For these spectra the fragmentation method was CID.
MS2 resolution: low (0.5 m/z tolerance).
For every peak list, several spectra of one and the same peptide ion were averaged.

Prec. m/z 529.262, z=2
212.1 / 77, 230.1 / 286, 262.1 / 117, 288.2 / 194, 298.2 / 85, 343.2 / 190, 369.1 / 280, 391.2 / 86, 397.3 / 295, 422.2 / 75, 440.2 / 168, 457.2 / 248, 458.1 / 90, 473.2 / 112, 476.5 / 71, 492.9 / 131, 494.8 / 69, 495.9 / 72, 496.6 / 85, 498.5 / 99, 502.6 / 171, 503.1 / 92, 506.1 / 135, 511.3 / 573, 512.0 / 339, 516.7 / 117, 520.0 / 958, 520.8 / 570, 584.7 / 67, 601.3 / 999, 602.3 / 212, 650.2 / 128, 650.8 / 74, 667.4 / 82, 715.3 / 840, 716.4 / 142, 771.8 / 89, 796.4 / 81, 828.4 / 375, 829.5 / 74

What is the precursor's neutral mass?
1056.509 Da, from (m/z − 1.00728) × 2.

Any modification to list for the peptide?
No modification to report.

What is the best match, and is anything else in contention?
1. DNLNPIEDK 0.99

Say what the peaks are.
b_2-H2O 212.1
b_2 230.1
y_2 262.1
b_3 343.2
y_3 391.2
b_4-NH3 440.2
b_4 457.2
b_4 isotope 458.1
precursor-H2O++ 520.0
y_5 601.3
y_5 isotope 602.3
b_6-NH3 650.2
b_6 667.4
y_6 715.3
y_6 isotope 716.4
b_7 796.4
y_7 828.4
y_7 isotope 829.5

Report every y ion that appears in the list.
y2, y3, y5, y6 and y7.